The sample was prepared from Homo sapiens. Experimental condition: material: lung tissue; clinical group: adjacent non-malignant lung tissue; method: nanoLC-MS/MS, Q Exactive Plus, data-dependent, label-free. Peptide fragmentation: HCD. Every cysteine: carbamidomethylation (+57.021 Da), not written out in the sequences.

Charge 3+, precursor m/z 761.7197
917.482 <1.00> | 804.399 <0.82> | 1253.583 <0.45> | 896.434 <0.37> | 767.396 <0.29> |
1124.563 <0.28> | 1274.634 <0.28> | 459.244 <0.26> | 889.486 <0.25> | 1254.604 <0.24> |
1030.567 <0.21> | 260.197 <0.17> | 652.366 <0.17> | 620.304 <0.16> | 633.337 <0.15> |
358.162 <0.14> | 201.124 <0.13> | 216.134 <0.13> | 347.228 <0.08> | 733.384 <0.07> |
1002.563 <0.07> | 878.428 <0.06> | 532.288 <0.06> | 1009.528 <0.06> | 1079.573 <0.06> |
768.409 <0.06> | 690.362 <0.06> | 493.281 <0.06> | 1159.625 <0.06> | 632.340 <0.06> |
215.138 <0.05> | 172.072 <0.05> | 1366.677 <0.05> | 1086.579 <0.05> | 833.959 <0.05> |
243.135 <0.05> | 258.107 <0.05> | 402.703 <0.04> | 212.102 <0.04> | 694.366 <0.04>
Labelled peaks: 260.197 (y2) | 347.228 (y3) | 652.366 (y6) | 767.396 (y7) | 896.434 (y8) | 1009.528 (y9) | 1124.563 (y10) | 1253.583 (y11) | 1366.677 (y12) | 532.288 (b4) | 633.337 (b5) | 690.362 (b6) | 804.399 (b7) | 402.703 (b7^2) | 917.482 (b8) | 459.244 (b8^2) | 1030.567 (b9) | 1159.625 (b10) | 1274.634 (b11) | 694.366 (b12^2) | 878.428 (y8-H2O) | 889.486 (a8) | 172.072 (int GN) | 215.138 (int IE-CO) | 216.134 (int SK) | 243.135 (int IE) | 358.162 (int IED)
Proposed peptides:
  RLDFTGNLIEDIEDGTFSKL, confident
Modified residues: none | Share of listed intensity explained: 84% | Bond coverage: 13 of 19 | Protein: Mimecan (OGN, P20774) | Location: 147-166